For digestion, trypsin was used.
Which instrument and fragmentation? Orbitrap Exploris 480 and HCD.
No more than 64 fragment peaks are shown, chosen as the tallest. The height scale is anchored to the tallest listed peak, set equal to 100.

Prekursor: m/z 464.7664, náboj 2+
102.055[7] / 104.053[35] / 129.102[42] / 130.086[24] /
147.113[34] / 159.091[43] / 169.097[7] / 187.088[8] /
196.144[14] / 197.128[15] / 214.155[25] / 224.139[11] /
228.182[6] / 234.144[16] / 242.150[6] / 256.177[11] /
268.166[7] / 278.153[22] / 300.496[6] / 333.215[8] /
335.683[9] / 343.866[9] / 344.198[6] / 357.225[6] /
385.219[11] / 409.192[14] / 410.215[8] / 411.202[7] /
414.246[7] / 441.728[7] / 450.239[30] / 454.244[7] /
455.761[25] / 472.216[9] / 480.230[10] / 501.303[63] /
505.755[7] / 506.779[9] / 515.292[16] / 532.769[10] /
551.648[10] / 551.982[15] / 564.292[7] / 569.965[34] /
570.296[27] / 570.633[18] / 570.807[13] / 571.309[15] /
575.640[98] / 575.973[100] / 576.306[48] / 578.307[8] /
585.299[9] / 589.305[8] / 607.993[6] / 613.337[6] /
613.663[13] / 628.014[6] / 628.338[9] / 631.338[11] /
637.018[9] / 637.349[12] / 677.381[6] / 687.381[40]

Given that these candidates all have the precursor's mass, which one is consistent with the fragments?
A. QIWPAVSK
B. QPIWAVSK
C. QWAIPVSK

Candidate A. Matching b and y ions: 7 for A, 3 for B and 3 for C.

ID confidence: 99%
Ions assigned: 129.102 (y1-H2O) | 130.086 (y1-NH3) | 147.113 (y1) | 159.091 (W immonium) | 214.155 (a2) | 224.139 (b2-H2O) | 234.144 (y2) | 242.150 (b2) | 268.166 (int. PAV) | 333.215 (y3) | 335.683 (y6-NH3 2+) | 344.198 (y6 2+) | 410.215 (b3-H2O) | 411.202 (b3-NH3) | 454.244 (int. WPAV) | 455.761 (p-H2O 2+) | 501.303 (y5) | 578.307 (b5-H2O) | 677.381 (b6-H2O) | 687.381 (y6)